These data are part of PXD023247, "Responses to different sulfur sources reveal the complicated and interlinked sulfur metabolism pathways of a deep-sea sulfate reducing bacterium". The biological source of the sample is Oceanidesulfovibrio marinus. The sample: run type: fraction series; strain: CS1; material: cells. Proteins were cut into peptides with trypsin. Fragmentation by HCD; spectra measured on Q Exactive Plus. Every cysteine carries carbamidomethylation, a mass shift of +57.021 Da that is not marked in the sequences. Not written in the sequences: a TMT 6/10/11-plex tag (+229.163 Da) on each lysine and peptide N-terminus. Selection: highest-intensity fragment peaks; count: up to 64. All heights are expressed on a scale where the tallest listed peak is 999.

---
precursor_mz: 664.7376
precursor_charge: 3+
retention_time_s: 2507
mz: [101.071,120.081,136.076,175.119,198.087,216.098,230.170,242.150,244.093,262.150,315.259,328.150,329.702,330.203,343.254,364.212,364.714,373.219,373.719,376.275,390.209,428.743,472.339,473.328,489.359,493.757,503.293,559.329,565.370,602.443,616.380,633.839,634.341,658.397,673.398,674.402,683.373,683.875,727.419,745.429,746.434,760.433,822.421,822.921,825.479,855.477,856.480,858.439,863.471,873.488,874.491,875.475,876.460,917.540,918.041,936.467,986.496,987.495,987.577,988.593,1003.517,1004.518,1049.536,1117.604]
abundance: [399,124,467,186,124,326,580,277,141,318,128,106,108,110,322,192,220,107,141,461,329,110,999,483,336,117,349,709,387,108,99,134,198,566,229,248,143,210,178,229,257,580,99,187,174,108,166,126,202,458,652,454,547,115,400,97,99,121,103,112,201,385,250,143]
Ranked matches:
#1 IYELDADLKPK (prob. 99%)
Mods: only the fixed ones | Theoretical neutral mass: 1991.1912 Da | Matched intensity: 26% | Backbone bonds with an ion: 5 of 10 | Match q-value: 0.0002 | Measured neutral mass: 1991.191 Da
Labelled peaks: Imm-Y 136.076, intact tag 230.170, a1 315.259, b1 343.254, y1 376.275, y4++ 472.339, y2 473.328, y6++ 565.370, y10++ 825.479, b5 863.471, b7 1049.536
Apparently also in the isolation window: LSEVSQLQDSGLLQSR [z=3] - y1 175.119, y2 262.150, y3 390.209, y4 503.293, b3 559.329, y5 616.380, b4 658.397, y6 673.398, b5 745.429, y7 760.433, b6 873.488, y9 1003.517